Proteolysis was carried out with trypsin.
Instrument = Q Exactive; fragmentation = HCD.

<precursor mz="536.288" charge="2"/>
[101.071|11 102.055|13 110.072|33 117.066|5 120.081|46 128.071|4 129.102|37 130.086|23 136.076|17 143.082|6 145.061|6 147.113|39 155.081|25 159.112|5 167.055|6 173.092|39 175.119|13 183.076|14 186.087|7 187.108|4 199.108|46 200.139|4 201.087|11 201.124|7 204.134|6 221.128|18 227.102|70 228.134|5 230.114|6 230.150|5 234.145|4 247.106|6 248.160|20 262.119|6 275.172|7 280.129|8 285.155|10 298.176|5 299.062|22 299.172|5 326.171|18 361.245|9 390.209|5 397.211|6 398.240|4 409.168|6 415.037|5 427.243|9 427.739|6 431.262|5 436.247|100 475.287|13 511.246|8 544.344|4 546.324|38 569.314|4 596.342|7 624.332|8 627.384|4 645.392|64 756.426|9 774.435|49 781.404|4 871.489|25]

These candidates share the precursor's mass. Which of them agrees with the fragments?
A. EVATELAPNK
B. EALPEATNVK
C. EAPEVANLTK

C. Per candidate, the matched b and y ions number 1 for A, 4 for B and 10 for C.

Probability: 0.99
Peak assignments:
ion	m/z
a1	102.06
y1-H2O	129.10
y1-NH3	130.09
y1	147.11
a2	173.09
b2-H2O	183.08
int(AN)	186.09
int(PE-CO)	199.11
int(NL-CO)	200.14
b2	201.09
int(PE)	227.10
int(NL)	228.13
y2-H2O	230.15
y2	248.16
b3-H2O	280.13
int(VAN)	285.16
int(ANL)	299.17
int(PEV)	326.17
y3	361.25
int(VANL)	398.24
b4-H2O	409.17
y8-H2O 2+	427.24
y8 2+	436.25
y4	475.29
y5	546.32
int(PEVANL)	624.33
y6-H2O	627.38
y6	645.39
y7-H2O	756.43
y7	774.44
y8	871.49